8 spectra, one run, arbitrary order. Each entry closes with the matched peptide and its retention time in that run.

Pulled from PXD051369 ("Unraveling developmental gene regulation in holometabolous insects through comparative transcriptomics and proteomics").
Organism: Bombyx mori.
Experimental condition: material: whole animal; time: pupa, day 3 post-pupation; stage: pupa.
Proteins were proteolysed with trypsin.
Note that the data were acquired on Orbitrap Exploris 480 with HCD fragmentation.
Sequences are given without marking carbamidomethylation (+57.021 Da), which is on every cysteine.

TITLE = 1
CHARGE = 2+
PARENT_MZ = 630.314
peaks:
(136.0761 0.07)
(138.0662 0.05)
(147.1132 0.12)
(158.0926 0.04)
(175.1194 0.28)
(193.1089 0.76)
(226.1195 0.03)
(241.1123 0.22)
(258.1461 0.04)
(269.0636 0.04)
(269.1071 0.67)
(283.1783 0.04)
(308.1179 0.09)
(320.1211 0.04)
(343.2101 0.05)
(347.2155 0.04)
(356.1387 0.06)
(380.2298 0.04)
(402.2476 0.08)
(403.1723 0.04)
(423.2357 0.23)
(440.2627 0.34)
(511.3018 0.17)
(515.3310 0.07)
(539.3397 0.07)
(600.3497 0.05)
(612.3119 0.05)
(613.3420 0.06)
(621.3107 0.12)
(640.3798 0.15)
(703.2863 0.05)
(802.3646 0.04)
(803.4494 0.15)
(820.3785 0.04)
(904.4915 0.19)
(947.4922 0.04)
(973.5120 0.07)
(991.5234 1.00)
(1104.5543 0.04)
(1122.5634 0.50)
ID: HMSTYTVPPAR
Probability: 0.99
Peak annotations: 175.12 [y1 +R], 343.21 [y3 +PA], 440.26 [y4 +P], 640.38 [y6 +TV], 803.45 [y7 +Y], 904.49 [y8 +T], 991.52 [y9 +S], 1122.56 [y10 +M], 269.11 [b2 +HM], 356.14 [b3 +S], 158.09 [y1-17], 423.24 [y4-17], 973.51 [y9-18], 1104.55 [y10-18], 703.29 [b6-18], 802.36 [b7-18], 241.11 [a2], 621.31 [precursor-18^2], 136.08 [Imm-Y]
RT (min): 40.1

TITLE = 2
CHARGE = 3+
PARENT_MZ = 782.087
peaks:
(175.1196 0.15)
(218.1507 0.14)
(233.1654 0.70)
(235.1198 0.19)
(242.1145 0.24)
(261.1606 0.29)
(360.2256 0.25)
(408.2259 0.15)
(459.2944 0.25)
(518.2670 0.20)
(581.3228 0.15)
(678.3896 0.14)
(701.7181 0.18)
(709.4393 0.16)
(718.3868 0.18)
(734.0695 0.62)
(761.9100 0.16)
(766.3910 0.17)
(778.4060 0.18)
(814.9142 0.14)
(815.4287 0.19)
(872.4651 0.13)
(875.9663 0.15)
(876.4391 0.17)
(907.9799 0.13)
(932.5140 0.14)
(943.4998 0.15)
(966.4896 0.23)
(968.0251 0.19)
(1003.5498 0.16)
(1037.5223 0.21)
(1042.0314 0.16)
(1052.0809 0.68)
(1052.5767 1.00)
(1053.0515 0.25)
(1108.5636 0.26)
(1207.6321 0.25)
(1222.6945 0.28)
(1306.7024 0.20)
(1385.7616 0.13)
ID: SGPPAALLDHYGISQQHIVAAAK
Probability: 0.99
Peak annotations: 218.15 [y2 +AK], 360.23 [y4 +AA], 459.29 [y5 +V], 709.44 [y7 +HI], 1052.58 [y10 +SQQ], 1222.69 [y12 +GI], 1385.76 [y13 +Y], 761.91 [y14^2 +H], 875.97 [y16^2 +LD], 932.51 [y17^2 +L], 968.03 [y18^2 +A], 1003.55 [y19^2 +A], 1052.08 [y20^2 +P], 701.72 [y20^3], 734.07 [y21^3 +P], 242.11 [b3 +SGP]
RT (min): 79.8

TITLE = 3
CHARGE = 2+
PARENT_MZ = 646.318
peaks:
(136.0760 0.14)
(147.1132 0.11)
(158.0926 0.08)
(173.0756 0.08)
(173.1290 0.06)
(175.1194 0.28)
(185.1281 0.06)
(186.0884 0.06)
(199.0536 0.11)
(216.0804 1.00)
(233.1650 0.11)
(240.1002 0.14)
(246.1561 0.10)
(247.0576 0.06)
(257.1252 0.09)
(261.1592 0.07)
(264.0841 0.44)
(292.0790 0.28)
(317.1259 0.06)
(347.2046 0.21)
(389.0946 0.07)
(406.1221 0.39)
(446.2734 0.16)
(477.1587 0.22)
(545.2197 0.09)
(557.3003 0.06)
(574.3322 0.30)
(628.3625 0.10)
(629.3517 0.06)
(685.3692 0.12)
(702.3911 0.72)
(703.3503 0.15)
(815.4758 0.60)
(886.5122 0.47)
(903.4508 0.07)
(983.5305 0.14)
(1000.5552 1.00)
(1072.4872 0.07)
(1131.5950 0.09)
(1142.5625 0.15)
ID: CMNALQQVTAR
Probability: 0.99
Peak annotations: 175.12 [y1 +R], 246.16 [y2 +A], 347.20 [y3 +T], 446.27 [y4 +V], 574.33 [y5 +Q], 702.39 [y6 +Q], 815.48 [y7 +L], 886.51 [y8 +A], 1000.56 [y9 +N], 1131.60 [y10 +M], 292.08 [b2 +CM], 406.12 [b3 +N], 477.16 [b4 +A], 158.09 [y1-17], 557.30 [y5-17], 685.37 [y6-17], 983.53 [y9-17], 389.09 [b3-17], 264.08 [a2], 185.13 [int AL], 186.09 [int NA], 257.13 [int QQ], 317.13 [int MNA]
RT (min): 59.2

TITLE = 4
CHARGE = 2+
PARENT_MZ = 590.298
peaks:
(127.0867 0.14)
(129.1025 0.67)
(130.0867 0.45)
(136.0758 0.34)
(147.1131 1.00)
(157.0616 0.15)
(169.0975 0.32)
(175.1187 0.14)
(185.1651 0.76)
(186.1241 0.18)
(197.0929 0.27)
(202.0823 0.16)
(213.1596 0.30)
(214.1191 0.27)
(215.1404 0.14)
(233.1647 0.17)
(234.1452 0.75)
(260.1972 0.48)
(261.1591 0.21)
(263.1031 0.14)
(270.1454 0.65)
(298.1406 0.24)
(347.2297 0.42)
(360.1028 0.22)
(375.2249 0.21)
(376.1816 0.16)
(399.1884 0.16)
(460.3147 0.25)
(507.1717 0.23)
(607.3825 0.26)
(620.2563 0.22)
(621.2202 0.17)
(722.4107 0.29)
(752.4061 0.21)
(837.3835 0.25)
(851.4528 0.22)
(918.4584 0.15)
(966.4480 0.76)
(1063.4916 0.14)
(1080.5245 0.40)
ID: VNDEDFLISK
Probability: 0.99
Peak annotations: 147.11 [y1 +K], 234.15 [y2 +S], 347.23 [y3 +I], 460.31 [y4 +L], 607.38 [y5 +F], 722.41 [y6 +D], 851.45 [y7 +E], 1080.52 [y9 +ND], 214.12 [b2 +VN], 129.10 [y1-18], 130.09 [y1-17], 1063.49 [y9-17], 197.09 [b2-17], 186.12 [a2], 360.10 [int DED], 507.17 [int DEDF]
RT (min): 70.5

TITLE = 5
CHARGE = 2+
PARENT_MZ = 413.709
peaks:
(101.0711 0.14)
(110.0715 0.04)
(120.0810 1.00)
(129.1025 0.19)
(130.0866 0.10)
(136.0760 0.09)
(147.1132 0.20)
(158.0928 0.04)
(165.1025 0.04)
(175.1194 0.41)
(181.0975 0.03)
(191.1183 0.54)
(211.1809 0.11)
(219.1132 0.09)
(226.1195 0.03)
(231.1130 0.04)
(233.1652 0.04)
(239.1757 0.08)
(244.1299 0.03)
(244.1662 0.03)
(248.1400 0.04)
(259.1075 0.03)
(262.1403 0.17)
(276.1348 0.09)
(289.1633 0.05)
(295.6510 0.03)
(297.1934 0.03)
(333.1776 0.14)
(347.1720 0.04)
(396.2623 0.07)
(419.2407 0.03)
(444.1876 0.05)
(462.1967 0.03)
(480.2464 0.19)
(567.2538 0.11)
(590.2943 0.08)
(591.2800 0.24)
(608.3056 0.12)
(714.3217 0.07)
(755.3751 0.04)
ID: AFQFADK
Probability: 0.99
Peak annotations: 147.11 [y1 +K], 262.14 [y2 +D], 333.18 [y3 +A], 480.25 [y4 +F], 608.31 [y5 +Q], 755.38 [y6 +F], 219.11 [b2 +AF], 347.17 [b3 +Q], 129.10 [y1-18], 130.09 [y1-17], 244.13 [y2-18], 590.29 [y5-18], 591.28 [y5-17], 295.65 [y5-18^2], 191.12 [a2], 248.14 [int FQ-28], 276.13 [int FQ], 462.20 [int QFAD], 101.07 [Imm-Q], 120.08 [Imm-F]
RT (min): 50.4

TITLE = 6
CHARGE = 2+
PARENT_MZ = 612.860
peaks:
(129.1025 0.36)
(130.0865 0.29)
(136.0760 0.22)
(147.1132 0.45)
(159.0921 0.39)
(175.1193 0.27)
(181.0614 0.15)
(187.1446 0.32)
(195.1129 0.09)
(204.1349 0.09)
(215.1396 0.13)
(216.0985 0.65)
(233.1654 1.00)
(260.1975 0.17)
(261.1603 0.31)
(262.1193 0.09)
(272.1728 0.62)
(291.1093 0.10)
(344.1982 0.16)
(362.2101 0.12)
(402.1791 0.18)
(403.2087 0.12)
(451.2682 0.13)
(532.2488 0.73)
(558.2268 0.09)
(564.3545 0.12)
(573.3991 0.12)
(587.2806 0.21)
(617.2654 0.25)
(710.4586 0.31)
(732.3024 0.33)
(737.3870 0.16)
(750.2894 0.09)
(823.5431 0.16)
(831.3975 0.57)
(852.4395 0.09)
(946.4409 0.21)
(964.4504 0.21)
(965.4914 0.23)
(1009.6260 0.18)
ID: SQWIHTVLLK
Probability: 0.99
Peak annotations: 147.11 [y1 +K], 260.20 [y2 +L], 573.40 [y5 +TVL], 710.46 [y6 +H], 823.54 [y7 +I], 1009.63 [y8 +W], 216.10 [b2 +SQ], 402.18 [b3 +W], 852.44 [b7], 129.10 [y1-18], 130.09 [y1-17], 451.27 [int IHTV], 159.09 [Imm-W]
RT (min): 74.9

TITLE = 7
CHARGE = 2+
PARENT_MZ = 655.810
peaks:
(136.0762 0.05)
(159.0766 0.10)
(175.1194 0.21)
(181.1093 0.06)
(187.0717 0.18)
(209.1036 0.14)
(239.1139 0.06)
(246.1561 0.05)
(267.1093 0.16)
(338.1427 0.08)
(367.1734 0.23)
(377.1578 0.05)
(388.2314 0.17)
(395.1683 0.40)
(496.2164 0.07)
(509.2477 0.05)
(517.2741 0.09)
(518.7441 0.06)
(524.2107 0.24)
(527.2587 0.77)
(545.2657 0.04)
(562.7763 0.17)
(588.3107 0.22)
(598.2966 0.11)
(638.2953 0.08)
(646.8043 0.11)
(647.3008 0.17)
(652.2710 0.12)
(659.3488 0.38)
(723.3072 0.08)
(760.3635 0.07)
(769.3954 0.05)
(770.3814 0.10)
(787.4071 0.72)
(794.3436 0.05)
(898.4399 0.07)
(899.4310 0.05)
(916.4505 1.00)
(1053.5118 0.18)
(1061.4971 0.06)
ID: DAAHEQAAEAAAR
Probability: 0.99
Peak annotations: 175.12 [y1 +R], 246.16 [y2 +A], 388.23 [y4 +AA], 517.27 [y5 +E], 588.31 [y6 +A], 659.35 [y7 +A], 787.41 [y8 +Q], 916.45 [y9 +E], 1053.51 [y10 +H], 527.26 [y10^2], 562.78 [y11^2 +A], 598.30 [y12^2 +A], 187.07 [b2 +DA], 395.17 [b4 +AH], 524.21 [b5 +E], 652.27 [b6 +Q], 723.31 [b7 +A], 794.34 [b8 +A], 769.40 [y8-18], 770.38 [y8-17], 898.44 [y9-18], 899.43 [y9-17], 518.74 [y10-17^2], 377.16 [b4-18], 159.08 [a2], 367.17 [a4], 496.22 [a5], 646.80 [precursor-18^2], 647.30 [precursor-17^2], 181.11 [int AH-28], 209.10 [int AH], 239.11 [int HE-28], 267.11 [int HE]
RT (min): 24.3

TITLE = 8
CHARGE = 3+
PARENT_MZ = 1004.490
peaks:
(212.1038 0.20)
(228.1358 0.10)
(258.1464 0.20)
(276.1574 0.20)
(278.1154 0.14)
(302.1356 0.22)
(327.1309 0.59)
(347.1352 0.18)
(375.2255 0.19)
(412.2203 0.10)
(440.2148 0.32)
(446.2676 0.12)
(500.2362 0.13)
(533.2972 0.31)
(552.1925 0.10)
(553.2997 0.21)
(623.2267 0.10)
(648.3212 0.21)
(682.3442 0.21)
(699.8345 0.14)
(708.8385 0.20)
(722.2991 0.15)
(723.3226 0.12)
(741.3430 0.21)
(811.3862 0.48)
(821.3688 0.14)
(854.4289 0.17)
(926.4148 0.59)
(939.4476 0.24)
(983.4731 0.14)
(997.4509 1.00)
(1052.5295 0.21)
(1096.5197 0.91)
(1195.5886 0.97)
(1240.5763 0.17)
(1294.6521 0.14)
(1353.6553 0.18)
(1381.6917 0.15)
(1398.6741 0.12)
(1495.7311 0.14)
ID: SDVPNDILEEQLYNSVVVADYDSAVEK
Probability: 0.90
Peak annotations: 276.16 [y2 +EK], 375.23 [y3 +V], 446.27 [y4 +A], 533.30 [y5 +S], 648.32 [y6 +D], 811.39 [y7 +Y], 926.41 [y8 +D], 997.45 [y9 +A], 1096.52 [y10 +V], 1195.59 [y11 +V], 1294.65 [y12 +V], 1381.69 [y13 +S], 1495.73 [y14 +N], 302.14 [b3 +SDV], 741.34 [b7], 854.43 [b8 +L], 983.47 [b9 +E], 1240.58 [b11 +EQ], 1353.66 [b12 +L], 258.15 [y2-18], 682.34 [y13-18^2], 212.10 [int PN], 278.12 [int YN], 327.13 [int PND], 440.21 [int PNDI], 500.24 [int LEEQ], 553.30 [int PNDIL]
RT (min): 112.6